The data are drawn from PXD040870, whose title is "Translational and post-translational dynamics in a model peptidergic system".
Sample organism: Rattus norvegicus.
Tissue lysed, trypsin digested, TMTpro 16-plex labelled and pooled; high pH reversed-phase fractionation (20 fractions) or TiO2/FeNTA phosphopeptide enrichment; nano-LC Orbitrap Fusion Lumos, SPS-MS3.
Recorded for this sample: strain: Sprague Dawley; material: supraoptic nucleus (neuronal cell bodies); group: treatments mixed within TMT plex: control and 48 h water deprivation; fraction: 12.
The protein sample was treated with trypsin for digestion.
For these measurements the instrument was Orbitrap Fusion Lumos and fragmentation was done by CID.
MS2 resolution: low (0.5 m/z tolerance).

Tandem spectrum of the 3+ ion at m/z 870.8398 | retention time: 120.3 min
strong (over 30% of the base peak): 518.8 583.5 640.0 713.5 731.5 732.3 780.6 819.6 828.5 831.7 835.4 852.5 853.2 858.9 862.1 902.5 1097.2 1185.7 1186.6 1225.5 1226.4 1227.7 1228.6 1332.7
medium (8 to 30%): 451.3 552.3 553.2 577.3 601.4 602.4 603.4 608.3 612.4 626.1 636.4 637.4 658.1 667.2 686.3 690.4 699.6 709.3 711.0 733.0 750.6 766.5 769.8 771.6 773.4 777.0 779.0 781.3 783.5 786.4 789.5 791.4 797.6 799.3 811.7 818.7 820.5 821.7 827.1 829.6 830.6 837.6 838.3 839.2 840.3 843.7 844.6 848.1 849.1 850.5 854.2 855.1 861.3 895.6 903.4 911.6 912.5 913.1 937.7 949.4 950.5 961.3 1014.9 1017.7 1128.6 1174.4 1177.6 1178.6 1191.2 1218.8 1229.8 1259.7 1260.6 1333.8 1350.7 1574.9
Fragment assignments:
y5 577.3
y6 690.4
y7 789.5
y8 902.5
y11 1185.7
y12 1332.7
y12(2+) 667.2
y14 1574.9
y17(2+) 1097.2
b4(2+) 518.8
b5(2+) 583.5
b6(2+) 640.0
b7(2+) 713.5
b9(2+) 797.6
b10(2+) 855.1
b11(2+) 911.6
b12(2+) 961.3
b17(2+) 1218.8
b13(2+) or y9 1017.7
y8 13C 903.4
y11 13C 1186.6
y12 13C 1333.8
Top candidate: [TMTpro]-IAK[TMTpro]DEIFPADLVLLSSDR [0.99]
Elemental formula: C106[13C]14H198N24[15N]4O35 | Backbone bonds with an ion: 11 of 17 | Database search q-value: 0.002 | Protein's organism: Rattus norvegicus | Observed mass: 2609.498 Da | Residues whose order the peaks leave open: A2-D4, P8-A9, L14-D17